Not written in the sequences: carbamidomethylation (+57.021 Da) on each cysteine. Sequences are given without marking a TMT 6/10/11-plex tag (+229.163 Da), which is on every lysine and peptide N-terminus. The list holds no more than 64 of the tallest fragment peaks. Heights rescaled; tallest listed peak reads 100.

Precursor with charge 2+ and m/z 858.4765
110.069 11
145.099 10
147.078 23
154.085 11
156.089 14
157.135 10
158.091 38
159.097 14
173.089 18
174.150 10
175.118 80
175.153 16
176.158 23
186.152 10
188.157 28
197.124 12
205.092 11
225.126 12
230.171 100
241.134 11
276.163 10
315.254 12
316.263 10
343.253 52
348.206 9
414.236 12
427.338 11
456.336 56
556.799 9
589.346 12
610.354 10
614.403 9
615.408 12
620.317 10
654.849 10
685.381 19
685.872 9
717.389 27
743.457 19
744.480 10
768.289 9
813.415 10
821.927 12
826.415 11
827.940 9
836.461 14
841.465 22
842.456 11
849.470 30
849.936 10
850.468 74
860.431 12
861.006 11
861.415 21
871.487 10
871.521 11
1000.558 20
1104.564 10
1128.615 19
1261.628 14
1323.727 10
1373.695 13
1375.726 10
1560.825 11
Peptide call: LLGTEQQEQLATR (0.50); alternatively LIGTEQQEQLATR (0.50)
The I/L forms fit the peaks equally well.
Observed mass: 1714.938 Da
What each peak is (top candidate):
ion	m/z
y1-NH3	158.091
y1	175.118
tag ion	230.171
y2	276.163
a1	315.254
b1	343.253
QLAT internal	414.236
b2	456.336
b4	614.403
y6	717.389
b5	743.457
parent-H2O^2+	849.470
b6	871.521
b8	1128.615
y12	1373.695

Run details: The study profiles the proteins of extracellular vesicles isolated from the culture medium of the microalga Haematococcus pluvialis at three growth stages (green vegetative motile, green nonmotile, red nonmotile cyst), grown under high light and sodium acetate stress. Two biological replicates per stage were TMT-labelled, pooled, and fractionated by HPLC before LC-MS/MS. Recorded for this sample: organism: Haematococcus pluvialis; material: extracellular vesicles from culture medium; treatment: high light (350 µmol/m2/s) and sodium acetate (45 mM) stress; extract: exosome protein extraction kit, tryptic peptides; method: TMT labelling, HPLC fractionation, LC-MS/MS. The digesting enzyme was trypsin.